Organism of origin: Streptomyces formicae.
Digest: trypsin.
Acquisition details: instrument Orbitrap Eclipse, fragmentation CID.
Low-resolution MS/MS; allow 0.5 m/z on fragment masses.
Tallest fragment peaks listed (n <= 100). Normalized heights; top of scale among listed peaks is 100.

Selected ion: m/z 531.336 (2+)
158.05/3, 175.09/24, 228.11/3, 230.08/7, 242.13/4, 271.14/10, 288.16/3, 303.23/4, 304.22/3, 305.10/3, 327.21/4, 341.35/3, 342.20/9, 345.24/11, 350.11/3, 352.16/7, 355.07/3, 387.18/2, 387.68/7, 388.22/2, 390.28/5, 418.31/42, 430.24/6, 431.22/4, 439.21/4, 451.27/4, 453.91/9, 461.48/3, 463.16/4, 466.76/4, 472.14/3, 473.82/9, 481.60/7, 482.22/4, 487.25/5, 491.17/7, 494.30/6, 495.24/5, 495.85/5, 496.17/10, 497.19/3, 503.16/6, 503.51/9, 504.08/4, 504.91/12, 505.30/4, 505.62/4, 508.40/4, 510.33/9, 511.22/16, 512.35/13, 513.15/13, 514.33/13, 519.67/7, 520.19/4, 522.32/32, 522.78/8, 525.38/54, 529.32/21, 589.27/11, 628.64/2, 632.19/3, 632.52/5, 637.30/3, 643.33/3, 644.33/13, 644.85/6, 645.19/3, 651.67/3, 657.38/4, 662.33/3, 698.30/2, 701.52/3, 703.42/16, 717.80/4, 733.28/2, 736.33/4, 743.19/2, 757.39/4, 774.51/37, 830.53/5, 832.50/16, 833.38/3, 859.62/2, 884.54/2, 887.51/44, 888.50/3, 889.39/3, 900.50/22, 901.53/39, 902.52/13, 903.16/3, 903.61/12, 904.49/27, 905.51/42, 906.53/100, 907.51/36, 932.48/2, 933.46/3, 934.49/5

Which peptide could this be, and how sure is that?
  (tmtpro)-LDVAALR, 98%

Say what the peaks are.
b6 (887.51); b1 (418.31); b5 (774.51); parent-H2O^2 (522.32); y1 (175.09); y5 (529.32); b4 (703.42); y6 (644.33); y2-NH3 (271.14); y3-NH3 (342.20); y4 (430.24); a1 (390.28); y2 (288.16); y1-NH3 (158.05); b6 iso1 (888.50)

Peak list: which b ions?
b1, b4, b5 and b6.

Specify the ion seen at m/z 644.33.
The peak at m/z 644.33 is assigned to y6, which represents the last 6 residues (DVAALR), charge 1+.

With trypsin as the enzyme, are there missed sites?
None.

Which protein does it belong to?
3-demethylubiquinone-9 3-methyltransferase (KY5_0286, A0A291Q1D8), residues 145 to 151.